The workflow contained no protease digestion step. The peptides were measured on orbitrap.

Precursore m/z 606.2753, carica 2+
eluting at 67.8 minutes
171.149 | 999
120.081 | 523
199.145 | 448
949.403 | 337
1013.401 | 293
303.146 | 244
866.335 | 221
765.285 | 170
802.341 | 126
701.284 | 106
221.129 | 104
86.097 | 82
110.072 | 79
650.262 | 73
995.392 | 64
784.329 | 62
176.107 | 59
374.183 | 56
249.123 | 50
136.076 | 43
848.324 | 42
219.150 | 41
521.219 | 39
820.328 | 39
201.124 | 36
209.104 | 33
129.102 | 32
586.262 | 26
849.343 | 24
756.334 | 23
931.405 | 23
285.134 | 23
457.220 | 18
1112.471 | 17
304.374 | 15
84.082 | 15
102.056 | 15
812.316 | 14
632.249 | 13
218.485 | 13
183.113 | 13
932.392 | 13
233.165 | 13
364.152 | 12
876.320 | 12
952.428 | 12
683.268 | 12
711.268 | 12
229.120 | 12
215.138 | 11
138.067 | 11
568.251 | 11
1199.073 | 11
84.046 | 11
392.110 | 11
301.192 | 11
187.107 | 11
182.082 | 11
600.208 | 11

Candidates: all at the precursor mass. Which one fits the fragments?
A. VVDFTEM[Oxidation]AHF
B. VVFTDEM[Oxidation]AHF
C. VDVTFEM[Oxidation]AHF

The peptide is VVFTDEM[Oxidation]AHF (B). Tally of matched b and y ions: 7 for A, 9 for B and 5 for C.

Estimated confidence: firm
Identified fragments:
| m/z | ion |
|---|---|
| 84.046 | immonium E-H2O |
| 102.056 | immonium E |
| 110.072 | immonium H |
| 120.081 | immonium F |
| 171.149 | a2 |
| 199.145 | b2 |
| 209.104 | int. AH |
| 221.129 | int. FT-CO |
| 249.123 | int. FT |
| 285.134 | y2-H2O |
| 303.146 | y2 |
| 364.152 | int. FTD |
| 374.183 | y3 |
| 392.110 | int. DEM[Oxidation] |
| 457.220 | y4-CH4SO |
| 521.219 | y4 |
| 586.262 | y5-CH4SO |
| 632.249 | y5-H2O |
| 650.262 | y5 |
| 765.285 | y6 |
| 802.341 | y7-CH4SO |
| 848.324 | y7-H2O |
| 866.335 | y7 |
| 949.403 | y8-CH4SO |
| 995.392 | y8-H2O |
| 1013.401 | y8 |
| 1112.471 | y9 |